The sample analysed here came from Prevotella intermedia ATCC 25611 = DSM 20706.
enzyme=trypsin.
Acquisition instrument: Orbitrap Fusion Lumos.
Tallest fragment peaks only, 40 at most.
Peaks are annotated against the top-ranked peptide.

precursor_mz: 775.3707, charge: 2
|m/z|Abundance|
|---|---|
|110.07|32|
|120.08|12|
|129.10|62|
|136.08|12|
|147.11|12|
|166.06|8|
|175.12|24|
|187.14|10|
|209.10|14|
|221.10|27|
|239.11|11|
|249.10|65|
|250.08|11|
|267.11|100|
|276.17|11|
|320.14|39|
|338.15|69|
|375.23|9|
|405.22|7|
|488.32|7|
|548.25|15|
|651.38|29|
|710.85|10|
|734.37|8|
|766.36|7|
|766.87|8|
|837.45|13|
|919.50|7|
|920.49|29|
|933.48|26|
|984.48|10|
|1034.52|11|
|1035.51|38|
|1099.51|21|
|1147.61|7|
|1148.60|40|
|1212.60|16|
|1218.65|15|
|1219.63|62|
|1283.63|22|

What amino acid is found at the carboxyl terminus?
R, arginine.

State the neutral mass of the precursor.
In daltons, 1548.727, from (m/z − 1.00728) × 2.

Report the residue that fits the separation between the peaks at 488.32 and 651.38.
With a residue mass of 163.06, tyrosine (Y) matches the gap of 163.06.

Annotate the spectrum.
267.11 -> b2, 338.15 -> b3, 249.10 -> b2-18, 1219.63 -> y11-64, 1148.60 -> y10-64, 320.14 -> b3-18, 1035.51 -> y9-64, 110.07 -> imm. H, 651.38 -> y5, 920.49 -> y8-64, 175.12 -> y1, 1283.63 -> y11, 1099.51 -> y9, 1212.60 -> y10, 548.25 -> b5-18, 209.10 -> internal HA, 837.45 -> y7, 136.08 -> imm. Y, 276.17 -> y2, 239.11 -> a2, 710.85 -> y12(2+), 984.48 -> y8, 375.23 -> y3, 766.87 -> parent-18(2+) M+1, 766.36 -> parent-18(2+), 488.32 -> y4

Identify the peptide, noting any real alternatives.
#1 EHALDM[+15.9949]AN[+0.9840]YLVTR | probable

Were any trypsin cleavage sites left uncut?
No missed cleavages.

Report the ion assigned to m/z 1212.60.
The m/z 1212.60 peak is y10, meaning the last 10 residues (LDMANYLVTR), charge 1+.

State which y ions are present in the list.
y1, y2, y3, y4, y5, y7, y8, y9, y10, y11 and y12.

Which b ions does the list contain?
b2 and b3.